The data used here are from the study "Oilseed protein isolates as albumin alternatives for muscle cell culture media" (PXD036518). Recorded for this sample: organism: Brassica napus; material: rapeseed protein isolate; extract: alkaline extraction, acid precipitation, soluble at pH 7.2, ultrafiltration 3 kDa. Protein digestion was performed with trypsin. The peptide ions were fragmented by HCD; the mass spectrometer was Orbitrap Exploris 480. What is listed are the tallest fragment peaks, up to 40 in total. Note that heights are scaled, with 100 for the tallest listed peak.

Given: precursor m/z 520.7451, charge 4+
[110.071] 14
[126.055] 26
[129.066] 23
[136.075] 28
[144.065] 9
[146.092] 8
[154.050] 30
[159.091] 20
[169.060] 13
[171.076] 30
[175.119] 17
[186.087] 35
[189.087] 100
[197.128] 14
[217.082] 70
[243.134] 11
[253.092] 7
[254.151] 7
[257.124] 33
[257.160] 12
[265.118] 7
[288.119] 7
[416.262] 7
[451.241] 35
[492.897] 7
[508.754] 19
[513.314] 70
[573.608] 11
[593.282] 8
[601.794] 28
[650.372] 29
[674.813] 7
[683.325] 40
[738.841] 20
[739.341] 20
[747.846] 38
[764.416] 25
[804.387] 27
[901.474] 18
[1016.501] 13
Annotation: 175.119 (y1); 416.262 (y3); 513.314 (y4); 257.160 (y4 2+); 650.372 (y5); 764.416 (y6); 901.474 (y7); 451.241 (y7 2+); 1016.501 (y8); 508.754 (y8 2+); 601.794 (y9 2+); 683.325 (y10 2+); 747.846 (y11 2+); 804.387 (y12 2+); 217.082 (b2); 288.119 (b3); 593.282 (y9-NH3 2+); 674.813 (y10-NH3 2+); 738.841 (y11-H2O 2+); 189.087 (a2); 129.066 (int(AG)); 186.087 (int(GQ)); 243.134 (int(IE)); 253.092 (int(DH)); 257.124 (int(AGQ)); 110.071 (immonium H); 136.075 (immonium Y); 159.091 (immonium W); 739.341 (y11-H2O 2+ 13C)
Sequence: SEAGQIEYWDHNHPQIR - secure, 99%
Mods: none; Monoisotopic mass: 2078.9559 Da; Error: -2.2 ppm; Explained intensity: 83%; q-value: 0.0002; Observed mass: 2078.951 Da; Residues the ladder does not order: S1-E2, G4-Q5, Q15-I16